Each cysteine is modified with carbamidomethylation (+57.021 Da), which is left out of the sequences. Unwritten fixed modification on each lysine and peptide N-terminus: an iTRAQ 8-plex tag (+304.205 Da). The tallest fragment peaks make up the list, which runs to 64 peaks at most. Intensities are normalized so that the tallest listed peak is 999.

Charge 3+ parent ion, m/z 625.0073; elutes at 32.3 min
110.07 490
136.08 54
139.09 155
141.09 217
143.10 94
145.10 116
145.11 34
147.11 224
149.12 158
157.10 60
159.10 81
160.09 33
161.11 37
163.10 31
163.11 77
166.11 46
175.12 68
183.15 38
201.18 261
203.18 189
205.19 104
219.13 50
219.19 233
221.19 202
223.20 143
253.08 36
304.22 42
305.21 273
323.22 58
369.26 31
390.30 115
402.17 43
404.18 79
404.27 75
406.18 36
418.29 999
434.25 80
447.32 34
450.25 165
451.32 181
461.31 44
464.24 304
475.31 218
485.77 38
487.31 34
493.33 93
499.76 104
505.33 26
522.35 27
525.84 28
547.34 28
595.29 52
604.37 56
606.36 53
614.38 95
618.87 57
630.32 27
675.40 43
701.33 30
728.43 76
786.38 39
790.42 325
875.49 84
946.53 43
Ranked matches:
1) ELGADHAFNYK (95%)
Chemical formula: C71[13C]14H129N21[15N]2O24 | Calculated monoisotopic mass: 1871.9991 Da
Fragment ions:
451.32: y1
614.38: y2
728.43: y3
875.49: y4
946.53: y5
434.25: b1
547.34: b2
604.37: b3
675.40: b4
790.42: b5
464.24: b6(2+)
499.76: b7(2+)
630.32: b9(2+)
110.07: imm(H)
136.08: imm(Y)

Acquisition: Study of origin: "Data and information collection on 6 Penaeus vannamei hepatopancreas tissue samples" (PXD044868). Species: Penaeus vannamei. The digestion used trypsin. What were the spectra measured on? Q Exactive HF.